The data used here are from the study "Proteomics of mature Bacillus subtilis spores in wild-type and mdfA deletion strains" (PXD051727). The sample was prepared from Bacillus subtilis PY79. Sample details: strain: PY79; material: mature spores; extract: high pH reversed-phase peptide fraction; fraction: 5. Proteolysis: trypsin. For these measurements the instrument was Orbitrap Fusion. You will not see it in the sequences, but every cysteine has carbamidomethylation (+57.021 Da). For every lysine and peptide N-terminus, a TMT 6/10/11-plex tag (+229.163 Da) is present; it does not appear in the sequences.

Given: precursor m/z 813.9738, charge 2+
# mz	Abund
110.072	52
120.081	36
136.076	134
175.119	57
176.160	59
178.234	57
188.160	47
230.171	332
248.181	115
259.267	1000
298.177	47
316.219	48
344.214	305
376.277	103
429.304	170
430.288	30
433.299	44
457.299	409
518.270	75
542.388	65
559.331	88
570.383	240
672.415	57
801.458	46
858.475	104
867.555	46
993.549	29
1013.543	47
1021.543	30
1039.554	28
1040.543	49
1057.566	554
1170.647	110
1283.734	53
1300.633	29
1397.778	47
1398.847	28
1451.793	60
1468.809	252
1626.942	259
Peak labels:
y_1 +R	175.12
y_4 +QTN	518.27
y_9	1057.57
y_10 +I	1170.65
y_11 +L	1283.73
b_1 +N	344.21
b_2 +L	457.30
b_3 +I	570.38
b_6 +PTV	867.56
y_9-H2O	1039.55
y_9-NH3	1040.54
a_1	316.22
a_2	429.30
a_3	542.39
prec	1626.94
int PTV	298.18
tag ion	230.17
Suggested sequence: NLIPTVIEQTNR
Certainty: 0.99
Modified residues: only the fixed ones; Chemical formula: C68[13C]4H124N19[15N]O22; Monoisotopic mass: 1625.9304 Da; Precursor mass error: +1.7 ppm; Matched intensity: 53%; Backbone bonds with an ion: 6 of 11; From protein: ATP-dependent Clp protease proteolytic subunit (clpP, P80244); Observed mass: 1625.933 Da; Order not shown by the fragments: P4-V6, I7-E8, Q9-N11